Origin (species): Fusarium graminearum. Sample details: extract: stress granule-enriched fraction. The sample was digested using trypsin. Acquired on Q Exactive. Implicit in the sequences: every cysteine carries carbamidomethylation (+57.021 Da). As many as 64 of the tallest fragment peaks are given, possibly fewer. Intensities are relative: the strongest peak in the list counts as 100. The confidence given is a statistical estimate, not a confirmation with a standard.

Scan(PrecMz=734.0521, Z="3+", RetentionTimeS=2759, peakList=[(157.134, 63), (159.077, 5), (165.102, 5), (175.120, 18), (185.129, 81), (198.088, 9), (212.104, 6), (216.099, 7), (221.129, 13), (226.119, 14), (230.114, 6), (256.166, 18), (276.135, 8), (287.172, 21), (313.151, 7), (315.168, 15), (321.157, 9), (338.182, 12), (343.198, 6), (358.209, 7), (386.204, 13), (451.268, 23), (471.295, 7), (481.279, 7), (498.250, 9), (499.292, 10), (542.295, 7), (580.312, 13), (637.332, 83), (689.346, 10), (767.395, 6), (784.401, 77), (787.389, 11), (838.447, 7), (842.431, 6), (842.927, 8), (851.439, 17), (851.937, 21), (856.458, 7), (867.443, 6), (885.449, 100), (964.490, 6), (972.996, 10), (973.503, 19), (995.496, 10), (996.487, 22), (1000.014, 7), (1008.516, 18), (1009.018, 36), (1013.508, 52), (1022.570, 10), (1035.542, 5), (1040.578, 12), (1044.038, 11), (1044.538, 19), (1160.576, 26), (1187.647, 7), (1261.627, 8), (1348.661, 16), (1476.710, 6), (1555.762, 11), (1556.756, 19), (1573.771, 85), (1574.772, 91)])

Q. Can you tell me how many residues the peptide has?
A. The peptide is 20 residues long.

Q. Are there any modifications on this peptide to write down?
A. No.

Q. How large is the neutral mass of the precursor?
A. That works out to 2199.134 Da: (m/z − 1.00728) × 3.

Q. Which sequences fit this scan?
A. LAASGVKPQSTFQTFGEIYR
ID confidence: 99%

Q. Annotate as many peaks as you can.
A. 157.134 = a2 | 159.077 = internal-AS | 175.120 = y1 | 185.129 = b2 | 198.088 = internal-QS-18 | 212.104 = internal-QT-18 | 216.099 = internal-QS | 226.119 = internal-PQ | 230.114 = internal-QT | 256.166 = b3 | 276.135 = internal-FQ | 313.151 = internal-PQS | 315.168 = internal-ASGV | 321.157 = y2-17 | 338.182 = y2 | 343.198 = b4 | 451.268 = y3 | 471.295 = a6 | 481.279 = b6-18 | 498.250 = y8-18^2+ | 499.292 = b6 | 580.312 = y4 | 637.332 = y5 | 784.401 = y6 | 787.389 = y13^2+ | 842.431 = y14-18^2+ | 842.927 = y14-17^2+ | 851.439 = y14^2+ | 851.937 = y14^2+ isotope | 867.443 = y7-18 | 885.449 = y7 | 964.490 = y17-17^2+ | 972.996 = y17^2+ | 973.503 = y17^2+ isotope | 995.496 = y8-18 | 996.487 = y8-17 | 1008.516 = y18^2+ | 1009.018 = y18^2+ isotope | 1013.508 = y8 | 1022.570 = b11-18 | 1040.578 = b11 | 1044.038 = y19^2+ | 1044.538 = y19^2+ isotope | 1160.576 = y9 | 1187.647 = b12 | 1261.627 = y10 | 1348.661 = y11 | 1476.710 = y12 | 1555.762 = y13-18 | 1556.756 = y13-17 | 1573.771 = y13 | 1574.772 = y13 isotope

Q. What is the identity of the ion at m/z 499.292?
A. Assignment for m/z 499.292: b6, i.e. the first 6 residues (LAASGV), charge 1+.

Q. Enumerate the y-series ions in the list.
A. y1, y2, y3, y4, y5, y6, y7, y8, y9, y10, y11, y12, y13, y14, y17, y18 and y19.